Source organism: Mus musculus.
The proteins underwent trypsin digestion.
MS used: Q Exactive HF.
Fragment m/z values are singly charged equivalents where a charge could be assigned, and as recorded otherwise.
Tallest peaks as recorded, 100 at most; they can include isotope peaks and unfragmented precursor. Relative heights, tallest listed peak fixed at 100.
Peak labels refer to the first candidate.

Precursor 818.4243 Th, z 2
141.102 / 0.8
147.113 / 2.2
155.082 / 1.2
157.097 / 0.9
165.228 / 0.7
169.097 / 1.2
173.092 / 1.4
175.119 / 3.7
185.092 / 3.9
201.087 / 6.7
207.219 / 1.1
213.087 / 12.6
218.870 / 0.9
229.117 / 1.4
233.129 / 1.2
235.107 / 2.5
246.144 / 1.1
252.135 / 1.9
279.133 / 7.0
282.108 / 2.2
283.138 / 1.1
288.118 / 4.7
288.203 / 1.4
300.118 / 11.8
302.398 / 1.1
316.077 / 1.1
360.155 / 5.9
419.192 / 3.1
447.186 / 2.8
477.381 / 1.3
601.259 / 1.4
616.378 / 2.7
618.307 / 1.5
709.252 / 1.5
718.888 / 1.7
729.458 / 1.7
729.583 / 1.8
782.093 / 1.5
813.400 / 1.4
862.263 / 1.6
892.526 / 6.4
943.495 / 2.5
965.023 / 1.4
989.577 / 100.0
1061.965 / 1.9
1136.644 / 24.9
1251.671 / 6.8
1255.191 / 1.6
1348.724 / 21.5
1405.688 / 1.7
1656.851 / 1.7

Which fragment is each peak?
y1 +R (175.119) | y2 +L (288.203) | y5 +NTL (616.378) | y6 +L (729.458) | y7 +Y (892.526) | y8 +P (989.577) | y9 +F (1136.644) | y10 +D (1251.671) | y11 +P (1348.724) | b2 +AE (201.087) | b3 +S (288.118) | a2 (173.092) | internal SP-CO (157.097) | internal SP (185.092) | internal PD (213.087) | internal SPD-H2O (282.108) | internal SPD (300.118) | internal PDF (360.155) | internal SPDF (447.186)

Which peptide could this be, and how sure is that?
AESPDFPYLNTLLR (confidence 0.99)